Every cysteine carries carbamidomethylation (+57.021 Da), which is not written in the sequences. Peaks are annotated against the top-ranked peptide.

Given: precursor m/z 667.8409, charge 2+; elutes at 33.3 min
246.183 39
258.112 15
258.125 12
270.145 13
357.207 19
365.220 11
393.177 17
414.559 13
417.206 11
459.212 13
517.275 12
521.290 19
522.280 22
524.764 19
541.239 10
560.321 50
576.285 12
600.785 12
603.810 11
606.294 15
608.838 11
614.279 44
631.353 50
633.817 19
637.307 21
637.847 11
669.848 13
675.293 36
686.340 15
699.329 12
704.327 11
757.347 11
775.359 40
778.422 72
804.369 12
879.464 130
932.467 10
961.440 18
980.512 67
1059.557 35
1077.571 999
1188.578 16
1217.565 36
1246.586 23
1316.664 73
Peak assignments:
246.183 → y2 +VK
560.321 → y4 +WQ
631.353 → y5 +A
778.422 → y6 +F
879.464 → y7 +T
980.512 → y8 +T
1077.571 → y9 +P
603.810 → y10 2+ +E
258.112 → b3 +AGE
704.327 → b7
775.359 → b8 +A
961.440 → b9 +W
1188.578 → b11 +QV
357.207 → y3-NH3
1059.557 → y9-H2O
1246.586 → y11-NH3
757.347 → b8-H2O
258.125 → internal AW
Proposed peptides: {"AGEPTTFAWQVK": "99%"}
Elemental formula: C62H91N15O18 | Error: +0.4 ppm | Matched intensity: 76% | Bond coverage: 10 of 11 | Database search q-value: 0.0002 | Taxon: Caulobacter vibrioides

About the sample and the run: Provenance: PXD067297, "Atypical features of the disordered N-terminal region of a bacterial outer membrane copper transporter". The analysed material came from Caulobacter vibrioides NA1000. Experimental condition: strain: NA1000; medium: PYE. Cleavage enzyme: trypsin. These spectra were measured on timsTOF Pro.